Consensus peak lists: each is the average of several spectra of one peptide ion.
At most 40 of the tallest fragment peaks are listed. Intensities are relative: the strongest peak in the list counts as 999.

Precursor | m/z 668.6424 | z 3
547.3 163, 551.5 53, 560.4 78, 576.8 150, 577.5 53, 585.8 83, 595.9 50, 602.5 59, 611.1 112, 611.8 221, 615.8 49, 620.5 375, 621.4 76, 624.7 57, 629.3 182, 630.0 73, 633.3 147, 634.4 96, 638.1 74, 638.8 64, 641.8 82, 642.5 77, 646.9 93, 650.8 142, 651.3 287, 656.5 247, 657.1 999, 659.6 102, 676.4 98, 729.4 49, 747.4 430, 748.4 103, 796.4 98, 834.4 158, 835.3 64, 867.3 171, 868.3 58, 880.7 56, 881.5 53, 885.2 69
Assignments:
y5 547.3
y6 +E 676.4
y7 +A 747.4
y8 +S 834.4
y12^2 595.9
b7 885.2
b10^2 +GNN 585.8
b11^2 +S 629.3
b7-H2O 867.3
b11-H2O^2 620.5
y7 13C 748.4
y8 13C 835.3
b7-H2O 13C 868.3
Possible identities:
  EDWM[Oxidation]HVAGNNSAESVTIK	fairly confident, 90%
Formula: C84H130N24O31S | Share of listed intensity explained: 35% | Bonds covered: 6 of 17 | From protein: ATP-dependent 6-phosphofructokinase (pfk1, O42938) | Protein positions: 57-74 | Taxon: Schizosaccharomyces pombe

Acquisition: The origin of the sample is Schizosaccharomyces pombe. Fragmentation technique: CID. Expect fragment mass errors of up to 0.5 m/z.